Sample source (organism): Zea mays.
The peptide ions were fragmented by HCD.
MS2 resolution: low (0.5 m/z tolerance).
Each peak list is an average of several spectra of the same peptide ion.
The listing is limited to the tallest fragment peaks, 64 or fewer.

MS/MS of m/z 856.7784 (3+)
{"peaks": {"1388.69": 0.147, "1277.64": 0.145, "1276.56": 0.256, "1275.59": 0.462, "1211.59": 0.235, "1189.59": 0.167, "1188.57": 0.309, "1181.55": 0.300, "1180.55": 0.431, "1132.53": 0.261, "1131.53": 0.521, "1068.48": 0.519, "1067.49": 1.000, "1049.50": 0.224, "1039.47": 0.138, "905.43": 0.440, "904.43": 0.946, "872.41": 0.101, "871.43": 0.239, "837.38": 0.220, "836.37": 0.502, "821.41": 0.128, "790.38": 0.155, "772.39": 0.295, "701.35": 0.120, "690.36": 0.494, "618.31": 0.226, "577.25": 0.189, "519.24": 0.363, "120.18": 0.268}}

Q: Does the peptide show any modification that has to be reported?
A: Yes: oxidation on M18.

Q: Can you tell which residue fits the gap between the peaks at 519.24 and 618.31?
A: The residue mass of valine (V) is 99.07, which matches the gap of 99.07.

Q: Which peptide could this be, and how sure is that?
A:
1) PFFQGLVDYIISGPVVAM[+15.9949]VWEGK - 0.99

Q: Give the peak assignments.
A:
imm. F	120.18
y4	519.24
b5	577.25
y5	618.31
b6	690.36
b7-17	772.39
y7	836.37
y7 13C	837.38
b8	904.43
b8 13C	905.43
a9	1039.47
b9-18	1049.50
b9	1067.49
b9 13C	1068.48
y10	1131.53
y10 13C	1132.53
b10	1180.55
b10 13C	1181.55
y11	1188.57
y11 13C	1189.59
b22^2+	1211.59
y12	1275.59
y12 13C	1276.56
y13	1388.69

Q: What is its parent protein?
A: Nucleoside diphosphate kinase 1 (ndpk1, B4FK49), residues 56 to 78.

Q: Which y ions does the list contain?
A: y4, y5, y7, y10, y11, y12 and y13.

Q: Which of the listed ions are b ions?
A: b5, b6, b8, b9, b10 and b22.

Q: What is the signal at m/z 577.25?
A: mz=577.25; ion=b5; description=the first 5 residues (PFFQG), charge 1+